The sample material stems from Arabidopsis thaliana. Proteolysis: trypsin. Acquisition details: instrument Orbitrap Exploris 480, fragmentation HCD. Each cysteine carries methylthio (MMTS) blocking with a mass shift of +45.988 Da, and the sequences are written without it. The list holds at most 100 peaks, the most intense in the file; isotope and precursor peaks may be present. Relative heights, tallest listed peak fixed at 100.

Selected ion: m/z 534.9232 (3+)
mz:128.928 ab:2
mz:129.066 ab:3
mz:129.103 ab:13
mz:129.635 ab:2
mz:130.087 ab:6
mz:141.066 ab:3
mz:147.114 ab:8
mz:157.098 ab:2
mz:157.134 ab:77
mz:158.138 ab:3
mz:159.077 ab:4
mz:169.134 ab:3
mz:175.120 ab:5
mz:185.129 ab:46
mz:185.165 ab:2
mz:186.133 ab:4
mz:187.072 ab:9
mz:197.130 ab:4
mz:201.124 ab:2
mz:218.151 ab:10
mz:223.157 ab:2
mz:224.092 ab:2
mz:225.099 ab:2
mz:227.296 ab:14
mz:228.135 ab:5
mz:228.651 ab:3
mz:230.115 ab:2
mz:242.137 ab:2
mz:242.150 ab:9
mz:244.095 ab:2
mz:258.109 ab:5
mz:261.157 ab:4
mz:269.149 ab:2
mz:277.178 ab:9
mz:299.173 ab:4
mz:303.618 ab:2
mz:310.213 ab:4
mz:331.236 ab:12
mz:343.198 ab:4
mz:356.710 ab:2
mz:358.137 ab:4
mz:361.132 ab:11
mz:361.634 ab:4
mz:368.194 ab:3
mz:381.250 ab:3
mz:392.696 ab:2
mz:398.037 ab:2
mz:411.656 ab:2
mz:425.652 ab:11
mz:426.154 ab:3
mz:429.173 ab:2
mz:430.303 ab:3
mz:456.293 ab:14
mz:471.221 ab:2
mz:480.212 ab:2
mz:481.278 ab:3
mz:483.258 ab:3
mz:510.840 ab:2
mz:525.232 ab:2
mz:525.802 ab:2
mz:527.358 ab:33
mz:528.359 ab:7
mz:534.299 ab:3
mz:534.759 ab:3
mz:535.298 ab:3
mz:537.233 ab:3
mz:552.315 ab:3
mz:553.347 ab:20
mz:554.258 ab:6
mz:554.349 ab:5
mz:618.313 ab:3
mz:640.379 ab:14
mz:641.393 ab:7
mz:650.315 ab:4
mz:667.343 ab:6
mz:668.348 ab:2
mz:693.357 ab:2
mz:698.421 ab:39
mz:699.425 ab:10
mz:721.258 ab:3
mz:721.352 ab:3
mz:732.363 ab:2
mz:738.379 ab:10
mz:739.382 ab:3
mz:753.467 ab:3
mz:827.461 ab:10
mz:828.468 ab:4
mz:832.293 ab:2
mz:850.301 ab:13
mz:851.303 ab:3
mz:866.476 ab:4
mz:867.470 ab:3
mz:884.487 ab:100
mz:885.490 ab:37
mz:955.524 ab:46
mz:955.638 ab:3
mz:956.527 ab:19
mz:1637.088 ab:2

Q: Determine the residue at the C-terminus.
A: R (arginine).

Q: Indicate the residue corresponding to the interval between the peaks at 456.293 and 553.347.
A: The observed gap, 97.054, agrees with the residue mass of proline (P), 97.053.

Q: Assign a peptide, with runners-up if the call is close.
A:
#1 HSHEDDELSPPALR (99%)

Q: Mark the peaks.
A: 175.120 y1, 456.293 y4, 228.651 y4++, 553.347 y5, 277.178 y5++, 640.379 y6, 753.467 y7, 225.099 b2, 303.618 b5++, 721.258 b6, 361.132 b6++, 850.301 b7, 425.652 b7++, 832.293 b7-H2O, 361.634 b6++ isotope, 426.154 b7++ isotope, 554.349 y5 isotope, 851.303 b7 isotope

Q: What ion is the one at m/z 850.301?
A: The ion b7 accounts for m/z 850.301: the first 7 residues (HSHEDDE), charge 1+.